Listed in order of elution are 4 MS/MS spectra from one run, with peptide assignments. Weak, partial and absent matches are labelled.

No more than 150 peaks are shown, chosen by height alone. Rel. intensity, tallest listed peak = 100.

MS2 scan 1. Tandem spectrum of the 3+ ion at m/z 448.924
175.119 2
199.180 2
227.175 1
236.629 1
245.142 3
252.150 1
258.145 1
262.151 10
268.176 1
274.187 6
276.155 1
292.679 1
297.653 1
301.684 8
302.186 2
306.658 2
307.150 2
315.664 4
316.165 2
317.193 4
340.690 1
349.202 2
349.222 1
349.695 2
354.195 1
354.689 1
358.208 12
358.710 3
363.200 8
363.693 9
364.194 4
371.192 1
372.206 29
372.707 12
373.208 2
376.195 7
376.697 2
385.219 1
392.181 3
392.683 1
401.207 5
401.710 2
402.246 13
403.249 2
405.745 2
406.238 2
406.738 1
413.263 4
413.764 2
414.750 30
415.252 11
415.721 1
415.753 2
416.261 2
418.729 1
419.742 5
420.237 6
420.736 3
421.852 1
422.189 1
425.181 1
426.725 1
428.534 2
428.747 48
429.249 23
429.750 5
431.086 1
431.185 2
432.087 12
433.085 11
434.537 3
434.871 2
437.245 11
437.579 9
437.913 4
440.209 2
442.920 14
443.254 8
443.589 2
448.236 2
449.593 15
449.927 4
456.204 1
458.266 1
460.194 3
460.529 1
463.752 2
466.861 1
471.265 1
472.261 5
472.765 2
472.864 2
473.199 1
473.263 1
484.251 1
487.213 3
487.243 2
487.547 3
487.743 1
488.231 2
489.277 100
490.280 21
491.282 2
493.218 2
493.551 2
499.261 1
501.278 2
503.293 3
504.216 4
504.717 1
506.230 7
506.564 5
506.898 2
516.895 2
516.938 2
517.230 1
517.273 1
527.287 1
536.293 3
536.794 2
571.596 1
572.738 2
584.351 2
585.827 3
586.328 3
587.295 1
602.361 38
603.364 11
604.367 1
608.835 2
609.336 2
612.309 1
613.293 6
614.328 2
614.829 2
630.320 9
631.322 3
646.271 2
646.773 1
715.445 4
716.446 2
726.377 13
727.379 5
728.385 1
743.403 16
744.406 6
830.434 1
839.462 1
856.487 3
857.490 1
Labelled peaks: [(489.277, "y4"), (428.747, "b7^2"), (602.361, "y5"), (372.206, "b6^2"), (429.249, "b7^2 iso1"), (490.280, "y4 iso1"), (743.403, "b6"), (442.920, "precursor-H2O^3"), (402.246, "y3"), (726.377, "b6-NH3"), (372.707, "b6^2 iso1"), (603.364, "y5 iso1"), (363.693, "b6-NH3^2"), (630.320, "b5"), (363.200, "b6-H2O^2"), (443.254, "precursor-H2O^3 iso1"), (301.684, "y5^2"), (613.293, "b5-NH3"), (420.237, "b7-NH3^2"), (274.187, "y2"), (744.406, "b6 iso1"), (429.750, "b7^2 iso2"), (727.379, "b6-NH3 iso1"), (472.261, "b8^2"), (419.742, "b7-H2O^2"), (315.664, "b5^2"), (715.445, "y6"), (364.194, "b6-NH3^2 iso1"), (245.142, "y4^2"), (420.736, "b7-NH3^2 iso1"), (856.487, "b7"), (536.293, "b9^2"), (585.827, "b10^2"), (631.322, "b5 iso1"), (586.328, "b10^2 iso1"), (403.249, "y3 iso1"), (608.835, "y10^2"), (491.282, "y4 iso2"), (501.278, "b4"), (307.150, "b5-NH3^2"), (373.208, "b6^2 iso2"), (443.589, "precursor-H2O^3 iso2"), (472.765, "b8^2 iso1"), (306.658, "b5-H2O^2"), (175.119, "y1"), (584.351, "y5-H2O"), (302.186, "y5^2 iso1"), (316.165, "b5^2 iso1"), (199.180, "int. LL-CO"), (463.752, "b8-NH3^2"), (609.336, "y10^2 iso1"), (536.794, "b9^2 iso1"), (716.446, "y6 iso1"), (292.679, "y5-H2O^2"), (227.175, "int. LL"), (604.367, "y5 iso2"), (527.287, "b9-H2O^2"), (612.309, "b5-H2O"), (857.490, "b7 iso1"), (839.462, "b7-NH3"), (354.195, "y9^3"), (385.219, "y3-NH3"), (471.265, "y4-H2O"), (349.222, "y6-H2O^2"), (728.385, "b6-NH3 iso2"), (484.251, "b4-NH3"), (236.629, "y4-NH3^2"), (268.176, "b2-NH3"), (473.263, "b8^2 iso2")]
First choice: KRSEELLSQVR - 99%
Calculated mass: 1343.7521 Da | Bond coverage: 9 of 10 | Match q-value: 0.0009 | Organism: Mus musculus

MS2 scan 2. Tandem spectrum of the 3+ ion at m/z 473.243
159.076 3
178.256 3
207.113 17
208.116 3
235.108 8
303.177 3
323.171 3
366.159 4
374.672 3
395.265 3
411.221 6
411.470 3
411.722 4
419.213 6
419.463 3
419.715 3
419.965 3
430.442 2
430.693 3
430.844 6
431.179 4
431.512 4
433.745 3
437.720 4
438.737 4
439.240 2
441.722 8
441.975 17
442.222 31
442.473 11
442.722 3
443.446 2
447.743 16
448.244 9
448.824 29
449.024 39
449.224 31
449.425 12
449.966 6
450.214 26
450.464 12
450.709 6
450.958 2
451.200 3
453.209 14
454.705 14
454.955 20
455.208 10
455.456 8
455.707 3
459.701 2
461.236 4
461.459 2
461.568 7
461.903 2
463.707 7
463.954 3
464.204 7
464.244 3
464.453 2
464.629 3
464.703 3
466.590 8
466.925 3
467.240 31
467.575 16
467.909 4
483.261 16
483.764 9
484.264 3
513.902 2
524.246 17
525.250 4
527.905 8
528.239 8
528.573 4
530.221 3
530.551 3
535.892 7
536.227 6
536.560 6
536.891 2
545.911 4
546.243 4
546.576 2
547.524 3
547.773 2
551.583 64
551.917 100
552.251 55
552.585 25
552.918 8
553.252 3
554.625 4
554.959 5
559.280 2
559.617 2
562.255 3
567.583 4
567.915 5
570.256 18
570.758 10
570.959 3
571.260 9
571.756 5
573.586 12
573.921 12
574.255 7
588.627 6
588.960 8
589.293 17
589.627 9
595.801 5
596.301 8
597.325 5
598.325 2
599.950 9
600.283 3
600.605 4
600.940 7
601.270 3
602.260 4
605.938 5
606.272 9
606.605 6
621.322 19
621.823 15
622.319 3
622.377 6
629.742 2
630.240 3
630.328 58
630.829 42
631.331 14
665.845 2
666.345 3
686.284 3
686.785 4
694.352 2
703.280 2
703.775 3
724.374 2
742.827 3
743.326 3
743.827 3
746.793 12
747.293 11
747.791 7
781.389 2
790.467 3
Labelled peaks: [(630.328, "y12^2"), (630.829, "y12^2 iso1"), (467.240, "precursor-H2O^3"), (621.322, "y12-H2O^2"), (524.246, "y4"), (467.575, "precursor-H2O^3 iso1"), (447.743, "b10^2"), (483.261, "b11^2"), (621.823, "y12-H2O^2 iso1"), (631.331, "y12^2 iso2"), (453.209, "y3"), (483.764, "b11^2 iso1"), (448.244, "b10^2 iso1"), (438.737, "b10-H2O^2"), (467.909, "precursor-H2O^3 iso2"), (525.250, "y4 iso1"), (484.264, "b11^2 iso2"), (666.345, "y13^2 iso1"), (159.076, "b2"), (781.389, "b9"), (694.352, "y6"), (439.240, "b10-H2O^2 iso1"), (724.374, "b8"), (665.845, "y13^2")]
First choice: SAGRPPGTGLAYDR - 90%
Calculated mass: 1416.7110 Da | Bond coverage: 6 of 13 | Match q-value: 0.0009 | Organism: Mus musculus

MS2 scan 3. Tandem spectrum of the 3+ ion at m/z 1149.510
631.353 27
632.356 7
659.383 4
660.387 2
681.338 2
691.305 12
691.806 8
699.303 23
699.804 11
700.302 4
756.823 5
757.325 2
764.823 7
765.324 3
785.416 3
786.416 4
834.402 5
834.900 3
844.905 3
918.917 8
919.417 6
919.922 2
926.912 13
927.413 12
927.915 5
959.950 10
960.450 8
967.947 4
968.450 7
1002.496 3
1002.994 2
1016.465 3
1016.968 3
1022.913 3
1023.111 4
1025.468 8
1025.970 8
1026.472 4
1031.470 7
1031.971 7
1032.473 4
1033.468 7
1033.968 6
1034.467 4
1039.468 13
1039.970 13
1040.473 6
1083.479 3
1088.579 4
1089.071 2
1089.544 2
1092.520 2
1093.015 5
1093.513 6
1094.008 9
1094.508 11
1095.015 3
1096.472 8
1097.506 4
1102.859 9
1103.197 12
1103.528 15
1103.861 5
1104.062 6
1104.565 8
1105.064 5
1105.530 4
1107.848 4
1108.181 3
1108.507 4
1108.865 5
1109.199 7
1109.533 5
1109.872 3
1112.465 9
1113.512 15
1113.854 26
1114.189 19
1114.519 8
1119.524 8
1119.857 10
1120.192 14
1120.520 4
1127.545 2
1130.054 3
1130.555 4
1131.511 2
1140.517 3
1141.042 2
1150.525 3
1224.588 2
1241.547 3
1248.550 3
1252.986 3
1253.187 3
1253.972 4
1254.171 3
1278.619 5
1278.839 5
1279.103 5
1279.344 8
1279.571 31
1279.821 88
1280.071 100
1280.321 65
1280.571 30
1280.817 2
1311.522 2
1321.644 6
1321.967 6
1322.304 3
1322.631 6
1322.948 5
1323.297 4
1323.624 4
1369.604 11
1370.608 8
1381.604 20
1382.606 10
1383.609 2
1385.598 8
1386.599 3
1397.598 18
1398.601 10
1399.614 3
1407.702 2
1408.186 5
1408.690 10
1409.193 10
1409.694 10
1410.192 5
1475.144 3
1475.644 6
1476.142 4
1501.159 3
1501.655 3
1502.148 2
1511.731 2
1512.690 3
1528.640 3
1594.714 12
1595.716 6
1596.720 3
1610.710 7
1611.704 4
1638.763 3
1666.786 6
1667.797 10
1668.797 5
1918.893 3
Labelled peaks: [(1381.604, "y13"), (926.912, "y17^2"), (1039.468, "y19^2"), (1039.970, "y19^2 iso1"), (691.305, "y13^2"), (927.413, "y17^2 iso1"), (1594.714, "b17"), (1369.604, "b15"), (1382.606, "y13 iso1"), (691.806, "y13^2 iso1"), (1096.472, "y10"), (1370.608, "b15 iso1"), (764.823, "y14^2"), (1040.473, "y31^3"), (1475.644, "y29^2 iso1"), (1595.716, "b17 iso1"), (927.915, "y17^2 iso2"), (1476.142, "y29^2 iso2"), (1083.479, "b11"), (1475.144, "y29^2"), (765.324, "y14^2 iso1"), (1241.547, "b13"), (1528.640, "y14"), (1918.893, "b20"), (1596.720, "b17 iso2"), (1383.609, "y13 iso2")]
First choice: TEPGIGPEGNMGTGAPQPNLM(+15.99)PSTPDSGMYSPSR - 50%; or TEPGIGPEGNMGTGAPQPNLMPSTPDSGM(+15.99)YSPSR - 40%
Localization is not certain.
Organism: Mus musculus

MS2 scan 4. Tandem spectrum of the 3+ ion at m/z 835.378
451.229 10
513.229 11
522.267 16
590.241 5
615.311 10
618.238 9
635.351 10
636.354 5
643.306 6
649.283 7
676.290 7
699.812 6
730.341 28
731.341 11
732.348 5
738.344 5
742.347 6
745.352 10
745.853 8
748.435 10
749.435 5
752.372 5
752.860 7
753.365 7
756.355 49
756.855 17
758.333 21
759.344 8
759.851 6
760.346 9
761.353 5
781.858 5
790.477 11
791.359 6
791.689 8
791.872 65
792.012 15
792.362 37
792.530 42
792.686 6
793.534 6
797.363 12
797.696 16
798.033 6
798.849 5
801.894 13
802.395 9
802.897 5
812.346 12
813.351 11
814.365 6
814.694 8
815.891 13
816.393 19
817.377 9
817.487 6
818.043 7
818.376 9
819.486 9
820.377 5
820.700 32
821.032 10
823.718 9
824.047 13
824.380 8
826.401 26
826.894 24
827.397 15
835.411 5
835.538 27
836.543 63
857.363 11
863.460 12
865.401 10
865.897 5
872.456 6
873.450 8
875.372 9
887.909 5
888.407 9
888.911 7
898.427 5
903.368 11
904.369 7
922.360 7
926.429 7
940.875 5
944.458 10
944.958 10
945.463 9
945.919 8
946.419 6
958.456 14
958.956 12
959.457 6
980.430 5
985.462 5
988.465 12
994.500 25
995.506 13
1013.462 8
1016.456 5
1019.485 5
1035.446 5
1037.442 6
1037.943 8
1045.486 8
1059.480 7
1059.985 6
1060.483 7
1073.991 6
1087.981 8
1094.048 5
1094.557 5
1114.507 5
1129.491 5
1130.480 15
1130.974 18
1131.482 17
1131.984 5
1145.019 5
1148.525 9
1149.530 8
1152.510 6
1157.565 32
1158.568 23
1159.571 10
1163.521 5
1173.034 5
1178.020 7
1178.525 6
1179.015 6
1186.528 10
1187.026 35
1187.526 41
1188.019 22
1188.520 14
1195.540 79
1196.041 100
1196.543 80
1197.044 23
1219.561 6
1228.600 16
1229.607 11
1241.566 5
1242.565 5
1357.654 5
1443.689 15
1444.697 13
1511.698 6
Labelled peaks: [(812.346, "b6"), (813.351, "b6 iso1"), (1148.525, "y10"), (759.344, "y19^3"), (1149.530, "y10 iso1"), (649.283, "b5"), (872.456, "y8"), (1242.565, "b10 iso1"), (1019.485, "y9"), (1241.566, "b10")]
First choice: DIEQYYSTQIDEM(+15.99)PMNVADLI - 80%; or DIEQYYSTQIDEMPM(+15.99)NVADLI - 10%
Localization is not certain.
Organism: Mus musculus

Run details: Sample: Mus musculus. Nuclear extract anti-ARID1A IP on Protein G Dynabeads, on-bead DSSO cross-linking, Tris quench, LysC/trypsin digestion, high-pH reversed-phase fractionation (8 fractions), nanoLC C18 Orbitrap Lumos, CID-MS2/MS3 targeted on DSSO mass difference. Recorded for this sample: strain: mouse embryonic stem cells; material: nuclear extract; treatment: DSSO cross-linking; extract: anti-ARID1A immunoprecipitation, high-pH reversed-phase fractionated. Proteolytic enzyme: trypsin. The instrument was Orbitrap Fusion Lumos, and the fragmentation method was CID.